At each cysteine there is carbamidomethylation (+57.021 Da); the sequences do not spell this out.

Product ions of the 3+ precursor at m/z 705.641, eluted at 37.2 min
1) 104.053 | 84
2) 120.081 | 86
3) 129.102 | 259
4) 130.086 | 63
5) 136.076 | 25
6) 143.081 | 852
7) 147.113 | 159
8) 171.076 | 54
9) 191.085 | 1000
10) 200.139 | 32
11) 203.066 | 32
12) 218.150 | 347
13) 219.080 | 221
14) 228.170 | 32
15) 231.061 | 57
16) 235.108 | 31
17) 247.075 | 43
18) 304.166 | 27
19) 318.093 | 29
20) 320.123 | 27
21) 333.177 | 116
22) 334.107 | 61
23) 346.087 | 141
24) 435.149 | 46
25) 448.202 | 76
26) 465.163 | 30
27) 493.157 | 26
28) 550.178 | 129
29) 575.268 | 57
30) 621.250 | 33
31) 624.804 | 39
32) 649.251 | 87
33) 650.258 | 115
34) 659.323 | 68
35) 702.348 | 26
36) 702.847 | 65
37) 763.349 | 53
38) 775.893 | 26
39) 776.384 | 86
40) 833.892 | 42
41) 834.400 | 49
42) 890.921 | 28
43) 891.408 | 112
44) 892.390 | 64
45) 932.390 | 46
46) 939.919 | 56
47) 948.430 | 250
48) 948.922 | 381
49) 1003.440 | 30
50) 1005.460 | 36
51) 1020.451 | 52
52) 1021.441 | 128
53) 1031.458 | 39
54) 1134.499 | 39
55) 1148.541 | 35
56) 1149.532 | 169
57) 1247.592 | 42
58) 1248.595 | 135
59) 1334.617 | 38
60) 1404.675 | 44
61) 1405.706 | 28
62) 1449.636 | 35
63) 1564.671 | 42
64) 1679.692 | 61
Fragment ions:
  147.11 y1
  218.15 y2
  333.18 y3
  448.20 y4
  650.26 y6
  763.35 y7
  892.39 y8
  1021.44 y9
  1149.53 y10
  575.27 y10^2
  1248.60 y11
  624.80 y11^2
  1404.68 y13
  702.85 y13^2
  776.38 y14^2
  833.89 y15^2
  891.41 y16^2
  948.92 y17^2
  219.08 b2
  334.11 b3
  129.10 y1-H2O
  130.09 y1-NH3
  200.14 y2-H2O
  939.92 y17-H2O^2
  191.09 a2
  203.07 internal-SD
  228.17 internal-VK
  231.06 internal-DD
  247.08 internal-MD
  304.17 internal-FGV
  318.09 internal-SDD
  320.12 internal-DFG
  346.09 internal-DDD
  435.15 internal-DDFG
  493.16 internal-DDDF
  104.05 Imm-M
  120.08 Imm-F
  834.40 y15^2+i
ID: SMDDDFGVVKEEISDDN(deam)AK
Confidence in the match: almost certain, 99%
PTMs: deamidation on N17
Elemental formula: C87H135N21O38S
Calculated monoisotopic mass: 2113.8998 Da
Protein: Segment polarity protein dishevelled homolog DVL-3 (DVL3, Q92997)
Position in protein: 48-66
Measured neutral mass: 2113.901 Da
Stretches of unproven order: S1-M2, G7-V8, S14-D15

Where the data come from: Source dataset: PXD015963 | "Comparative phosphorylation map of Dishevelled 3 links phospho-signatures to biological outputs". Organism of origin: Homo sapiens. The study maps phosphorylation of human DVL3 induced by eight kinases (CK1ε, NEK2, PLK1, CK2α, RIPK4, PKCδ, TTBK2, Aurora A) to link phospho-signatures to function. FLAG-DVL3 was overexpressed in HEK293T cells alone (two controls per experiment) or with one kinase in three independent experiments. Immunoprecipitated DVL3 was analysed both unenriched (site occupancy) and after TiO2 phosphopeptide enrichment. Digestion enzyme: trypsin. Mass spectrometer LTQ Orbitrap Elite, fragmentation HCD.